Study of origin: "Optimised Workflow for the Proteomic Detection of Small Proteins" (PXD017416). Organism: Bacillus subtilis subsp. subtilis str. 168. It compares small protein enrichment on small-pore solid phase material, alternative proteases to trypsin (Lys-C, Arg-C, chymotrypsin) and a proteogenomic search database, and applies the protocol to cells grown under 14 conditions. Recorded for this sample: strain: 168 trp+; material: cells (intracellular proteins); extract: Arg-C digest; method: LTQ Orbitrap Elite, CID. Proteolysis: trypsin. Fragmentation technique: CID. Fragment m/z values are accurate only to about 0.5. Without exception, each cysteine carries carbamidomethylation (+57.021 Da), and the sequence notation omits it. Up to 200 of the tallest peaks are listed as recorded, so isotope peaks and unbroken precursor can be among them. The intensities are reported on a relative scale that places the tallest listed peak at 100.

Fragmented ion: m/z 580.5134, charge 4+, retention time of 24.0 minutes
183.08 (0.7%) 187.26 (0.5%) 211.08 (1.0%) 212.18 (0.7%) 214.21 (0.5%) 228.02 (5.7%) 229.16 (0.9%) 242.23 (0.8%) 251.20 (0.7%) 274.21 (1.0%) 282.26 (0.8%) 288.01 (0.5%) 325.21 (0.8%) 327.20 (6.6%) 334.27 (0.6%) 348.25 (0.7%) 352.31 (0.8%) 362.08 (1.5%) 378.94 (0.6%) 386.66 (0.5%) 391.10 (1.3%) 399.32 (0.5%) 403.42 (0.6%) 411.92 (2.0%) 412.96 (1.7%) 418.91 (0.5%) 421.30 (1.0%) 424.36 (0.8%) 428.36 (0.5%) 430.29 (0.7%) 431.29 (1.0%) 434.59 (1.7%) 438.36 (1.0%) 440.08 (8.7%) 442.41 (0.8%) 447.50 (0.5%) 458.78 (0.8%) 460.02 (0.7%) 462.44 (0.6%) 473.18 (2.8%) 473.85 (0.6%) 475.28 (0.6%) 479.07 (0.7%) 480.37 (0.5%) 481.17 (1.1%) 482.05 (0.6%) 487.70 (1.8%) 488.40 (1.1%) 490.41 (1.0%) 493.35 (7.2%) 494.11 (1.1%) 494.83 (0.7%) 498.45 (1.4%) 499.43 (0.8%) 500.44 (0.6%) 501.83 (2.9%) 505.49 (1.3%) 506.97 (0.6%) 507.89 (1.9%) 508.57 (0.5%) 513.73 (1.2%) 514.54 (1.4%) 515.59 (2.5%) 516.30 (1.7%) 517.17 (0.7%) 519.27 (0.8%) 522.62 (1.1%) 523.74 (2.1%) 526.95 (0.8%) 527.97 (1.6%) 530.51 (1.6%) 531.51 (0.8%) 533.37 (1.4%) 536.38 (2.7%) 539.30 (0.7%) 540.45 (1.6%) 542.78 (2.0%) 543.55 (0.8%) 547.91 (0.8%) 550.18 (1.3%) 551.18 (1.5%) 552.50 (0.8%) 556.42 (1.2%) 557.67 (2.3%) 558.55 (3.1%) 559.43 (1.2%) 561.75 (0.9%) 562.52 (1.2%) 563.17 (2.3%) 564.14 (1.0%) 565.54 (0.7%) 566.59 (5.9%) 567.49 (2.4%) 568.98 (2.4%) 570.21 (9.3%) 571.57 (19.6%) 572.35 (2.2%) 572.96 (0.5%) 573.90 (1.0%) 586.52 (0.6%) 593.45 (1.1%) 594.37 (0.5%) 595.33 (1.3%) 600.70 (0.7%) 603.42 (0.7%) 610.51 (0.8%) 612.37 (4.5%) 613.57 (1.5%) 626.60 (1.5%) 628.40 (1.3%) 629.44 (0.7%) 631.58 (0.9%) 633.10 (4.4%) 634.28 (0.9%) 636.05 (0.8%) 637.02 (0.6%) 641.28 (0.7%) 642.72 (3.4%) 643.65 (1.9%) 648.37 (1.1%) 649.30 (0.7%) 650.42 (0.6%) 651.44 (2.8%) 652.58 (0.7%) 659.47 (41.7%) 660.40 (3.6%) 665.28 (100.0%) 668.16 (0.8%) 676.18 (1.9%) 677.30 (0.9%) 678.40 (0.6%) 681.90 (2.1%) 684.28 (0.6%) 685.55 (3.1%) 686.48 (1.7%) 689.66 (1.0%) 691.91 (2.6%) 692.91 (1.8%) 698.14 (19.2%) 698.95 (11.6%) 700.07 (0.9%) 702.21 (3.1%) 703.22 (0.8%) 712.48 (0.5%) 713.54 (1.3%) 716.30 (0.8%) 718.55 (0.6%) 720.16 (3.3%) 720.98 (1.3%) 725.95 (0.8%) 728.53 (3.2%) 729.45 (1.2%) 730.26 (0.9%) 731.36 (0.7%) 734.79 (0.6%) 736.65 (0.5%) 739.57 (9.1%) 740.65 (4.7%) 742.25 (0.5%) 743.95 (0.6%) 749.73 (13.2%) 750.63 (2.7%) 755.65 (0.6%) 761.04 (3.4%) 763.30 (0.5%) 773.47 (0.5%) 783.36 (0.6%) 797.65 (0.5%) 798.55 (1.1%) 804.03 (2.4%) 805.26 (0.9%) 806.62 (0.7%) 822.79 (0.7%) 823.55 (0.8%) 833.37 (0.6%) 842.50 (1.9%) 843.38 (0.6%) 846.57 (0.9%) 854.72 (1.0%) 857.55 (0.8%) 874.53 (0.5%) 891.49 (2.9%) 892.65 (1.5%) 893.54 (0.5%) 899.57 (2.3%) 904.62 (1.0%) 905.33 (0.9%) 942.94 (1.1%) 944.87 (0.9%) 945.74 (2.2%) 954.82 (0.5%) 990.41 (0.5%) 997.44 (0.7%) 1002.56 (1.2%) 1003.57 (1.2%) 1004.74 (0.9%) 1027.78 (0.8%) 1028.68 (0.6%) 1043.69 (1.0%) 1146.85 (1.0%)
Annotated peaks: 228.02 [b2] | 327.20 [b3] | 440.08 [y11^3] | 570.21 [y14^3] | 612.37 [b6] | 659.47 [y11^2] | 698.14 [y18^3] | 702.21 [b13^2] | 739.57 [y12^2] | 804.03 [y13^2]
Top hit: LNVPGMTECPSCGEM[Oxidation]KLSHR
Confidence in the match: 98%
Mods: oxidation on M15; Formula: C93H155N29O32S4; Monoisotopic mass: 2318.0276 Da; Precursor error: -1.3 ppm; Explained intensity: 23%; Bonds covered: 7 of 19; Protein match: Large ribosomal subunit protein bL32 (rpmF, O34687); Location: 22-41